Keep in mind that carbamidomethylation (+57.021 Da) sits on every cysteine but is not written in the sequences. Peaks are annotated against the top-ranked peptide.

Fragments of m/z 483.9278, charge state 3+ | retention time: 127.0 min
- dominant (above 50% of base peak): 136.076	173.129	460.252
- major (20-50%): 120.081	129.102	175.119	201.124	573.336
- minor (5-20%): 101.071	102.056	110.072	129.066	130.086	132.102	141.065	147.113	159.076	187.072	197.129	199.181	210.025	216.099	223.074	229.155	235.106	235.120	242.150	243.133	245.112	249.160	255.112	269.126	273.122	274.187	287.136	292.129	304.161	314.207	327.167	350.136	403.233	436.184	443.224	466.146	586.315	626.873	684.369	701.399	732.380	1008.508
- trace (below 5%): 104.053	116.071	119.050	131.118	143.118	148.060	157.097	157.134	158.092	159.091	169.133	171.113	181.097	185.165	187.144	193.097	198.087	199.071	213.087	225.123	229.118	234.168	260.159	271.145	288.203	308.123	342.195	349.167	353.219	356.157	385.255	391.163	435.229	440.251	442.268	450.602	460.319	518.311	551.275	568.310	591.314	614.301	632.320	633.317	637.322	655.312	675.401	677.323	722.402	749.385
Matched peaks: 175.119 y1 +R, 304.161 y2 +E, 403.233 y3 +V, 460.252 y4 +G, 573.336 y5 +I, 701.399 y6 +Q, 1008.508 y9 +SGY, 201.124 b2 +SL, 314.207 b3 +L, 442.268 b4 +Q, 586.315 b6 +SG, 749.385 b7 +Y, 158.092 y1-NH3, 287.136 y2-NH3, 443.224 y4-NH3, 684.369 y6-NH3, 342.195 y6-H2O^2, 568.310 b6-H2O, 173.129 a2, 129.102 int GV-CO, 143.118 int IG-CO, 157.097 int GV, 171.113 int IG, 198.087 int QS-H2O, 216.099 int QS, 229.118 int VE, 242.150 int LQ, 292.129 int YQ, 308.123 int SGY, 436.184 int QSGY, 101.071 immonium Q, 102.056 immonium E, 136.076 immonium Y
Sequence: SLLQSGYQIGVER
How sure: confident
Mods: none
Elemental formula: C63H104N18O21
Calculated mass: 1448.7623 Da
Intensity explained: 63%
Bond coverage: 10 of 12
Neutral mass: 1448.762 Da

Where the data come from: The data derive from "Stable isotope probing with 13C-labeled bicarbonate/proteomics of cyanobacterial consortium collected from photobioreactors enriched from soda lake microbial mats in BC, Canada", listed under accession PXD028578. The biological source of the sample is Phormidium sp. OSCR. Experimental condition: material: cell pellet; treatment: 13C-bicarbonate (2% 13C); setting: stirred photobioreactor, 16:8 h light:dark. Cleavage enzyme: trypsin. Spectra were recorded on Q Exactive using HCD fragmentation.